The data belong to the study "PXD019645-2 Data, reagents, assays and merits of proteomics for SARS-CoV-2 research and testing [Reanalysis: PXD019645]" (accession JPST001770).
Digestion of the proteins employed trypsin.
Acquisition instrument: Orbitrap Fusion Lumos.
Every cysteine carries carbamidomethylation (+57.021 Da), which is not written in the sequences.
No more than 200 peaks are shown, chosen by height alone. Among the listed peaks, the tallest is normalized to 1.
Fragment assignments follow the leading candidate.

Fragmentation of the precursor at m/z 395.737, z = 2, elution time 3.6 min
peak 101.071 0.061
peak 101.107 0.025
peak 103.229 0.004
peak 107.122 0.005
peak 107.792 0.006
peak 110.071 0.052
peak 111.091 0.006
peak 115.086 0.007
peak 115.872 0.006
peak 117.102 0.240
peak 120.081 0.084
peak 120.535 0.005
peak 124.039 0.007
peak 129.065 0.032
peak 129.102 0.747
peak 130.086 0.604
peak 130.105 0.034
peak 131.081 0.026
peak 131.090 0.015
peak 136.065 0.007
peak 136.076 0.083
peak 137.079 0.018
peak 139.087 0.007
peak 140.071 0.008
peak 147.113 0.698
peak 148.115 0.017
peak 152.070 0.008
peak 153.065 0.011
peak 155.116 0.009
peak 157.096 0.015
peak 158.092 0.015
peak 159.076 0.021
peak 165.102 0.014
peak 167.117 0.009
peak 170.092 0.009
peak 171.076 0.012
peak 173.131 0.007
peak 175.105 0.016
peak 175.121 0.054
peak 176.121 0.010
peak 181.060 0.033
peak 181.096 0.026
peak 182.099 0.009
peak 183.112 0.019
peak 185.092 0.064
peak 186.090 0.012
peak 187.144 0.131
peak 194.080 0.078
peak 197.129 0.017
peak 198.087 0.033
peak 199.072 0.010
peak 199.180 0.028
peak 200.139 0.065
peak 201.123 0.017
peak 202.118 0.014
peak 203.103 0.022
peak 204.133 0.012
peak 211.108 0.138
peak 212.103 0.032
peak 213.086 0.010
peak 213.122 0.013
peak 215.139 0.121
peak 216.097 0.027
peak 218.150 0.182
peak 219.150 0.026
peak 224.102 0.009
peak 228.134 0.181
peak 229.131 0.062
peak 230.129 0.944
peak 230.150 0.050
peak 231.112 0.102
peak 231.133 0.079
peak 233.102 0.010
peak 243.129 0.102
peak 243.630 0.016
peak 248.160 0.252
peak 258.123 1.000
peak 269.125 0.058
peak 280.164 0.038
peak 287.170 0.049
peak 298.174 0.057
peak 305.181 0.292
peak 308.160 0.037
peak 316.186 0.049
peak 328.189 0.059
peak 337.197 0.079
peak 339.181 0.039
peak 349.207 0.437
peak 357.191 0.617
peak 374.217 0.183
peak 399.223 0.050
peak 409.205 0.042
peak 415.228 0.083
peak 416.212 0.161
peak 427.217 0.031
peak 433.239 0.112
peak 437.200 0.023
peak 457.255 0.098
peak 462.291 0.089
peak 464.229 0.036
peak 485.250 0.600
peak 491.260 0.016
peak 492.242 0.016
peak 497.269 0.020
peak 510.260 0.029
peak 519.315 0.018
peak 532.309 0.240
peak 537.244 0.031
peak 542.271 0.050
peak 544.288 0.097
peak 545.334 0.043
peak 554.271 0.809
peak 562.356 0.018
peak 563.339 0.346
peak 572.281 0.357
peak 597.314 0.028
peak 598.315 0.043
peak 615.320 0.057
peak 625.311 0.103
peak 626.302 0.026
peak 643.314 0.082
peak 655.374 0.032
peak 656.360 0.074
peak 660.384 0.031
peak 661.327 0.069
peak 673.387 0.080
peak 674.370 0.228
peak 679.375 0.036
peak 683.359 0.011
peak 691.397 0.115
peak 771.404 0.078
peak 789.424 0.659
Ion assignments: y1 147.113, y2 248.160, y3 349.207, y4 462.291, y5 563.339, y6 691.397, b2 228.134, y1-H2O 129.102, y1-NH3 130.086, y2-H2O 230.150, y5-H2O 545.334, y6-H2O 673.387, y6-NH3 674.370, y6-H2O^2 337.197, b2-NH3 211.108, a2 200.139, internal TIT-H2O 298.174, internal TIT 316.186, immonium Q 101.071, immonium K 101.107, y1-H2O M+1 130.105, y1-NH3 M+1 131.090, y1 M+1 148.115
Peptide matches:
- VQTITTK - 99%
PTMs: none
Chemical formula: C34H63N9O12
Calculated monoisotopic mass: 789.4596 Da
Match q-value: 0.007
Measured neutral mass: 789.459 Da
Order not shown by the fragments: none